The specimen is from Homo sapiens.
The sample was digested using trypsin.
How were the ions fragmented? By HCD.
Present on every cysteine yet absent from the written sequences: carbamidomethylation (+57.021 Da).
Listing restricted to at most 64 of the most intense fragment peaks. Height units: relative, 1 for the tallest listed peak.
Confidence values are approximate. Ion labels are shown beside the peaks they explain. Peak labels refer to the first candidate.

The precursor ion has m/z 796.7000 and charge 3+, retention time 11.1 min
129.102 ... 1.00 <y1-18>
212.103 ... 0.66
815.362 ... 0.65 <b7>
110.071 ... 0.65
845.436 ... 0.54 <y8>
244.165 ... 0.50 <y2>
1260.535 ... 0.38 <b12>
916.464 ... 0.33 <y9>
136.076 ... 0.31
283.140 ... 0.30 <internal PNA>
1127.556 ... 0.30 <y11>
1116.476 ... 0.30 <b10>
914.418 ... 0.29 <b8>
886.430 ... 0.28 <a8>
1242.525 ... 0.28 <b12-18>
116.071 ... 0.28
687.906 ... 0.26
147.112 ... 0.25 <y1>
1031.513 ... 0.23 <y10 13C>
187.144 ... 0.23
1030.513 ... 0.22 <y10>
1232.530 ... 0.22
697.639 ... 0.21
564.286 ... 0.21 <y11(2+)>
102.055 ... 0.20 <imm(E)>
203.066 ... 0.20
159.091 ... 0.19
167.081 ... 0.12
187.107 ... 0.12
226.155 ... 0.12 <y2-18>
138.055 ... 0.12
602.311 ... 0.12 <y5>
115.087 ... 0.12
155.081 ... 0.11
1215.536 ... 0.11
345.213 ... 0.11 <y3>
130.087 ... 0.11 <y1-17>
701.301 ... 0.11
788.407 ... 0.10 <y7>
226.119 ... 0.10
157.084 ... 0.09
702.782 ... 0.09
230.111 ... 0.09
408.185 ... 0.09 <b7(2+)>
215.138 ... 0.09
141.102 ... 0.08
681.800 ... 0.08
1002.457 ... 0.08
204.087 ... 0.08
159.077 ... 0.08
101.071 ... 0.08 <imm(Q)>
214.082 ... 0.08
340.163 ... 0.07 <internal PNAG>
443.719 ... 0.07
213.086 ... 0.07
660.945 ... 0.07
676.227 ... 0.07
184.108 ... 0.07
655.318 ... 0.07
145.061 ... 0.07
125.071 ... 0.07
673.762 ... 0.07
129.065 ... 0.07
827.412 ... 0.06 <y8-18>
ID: ANRTEENVSDGSPNAGSVEQTPK as its M+1 isotope
Confidence: 0.90
Mods: none | Calculated mass: 2386.0997 Da | Matched intensity: 56% | Bond coverage: 12 of 22 | From protein: Cyclin-dependent kinase inhibitor 1B (CDKN1B, P46527) | Location: 167-189 | Taxon: Homo sapiens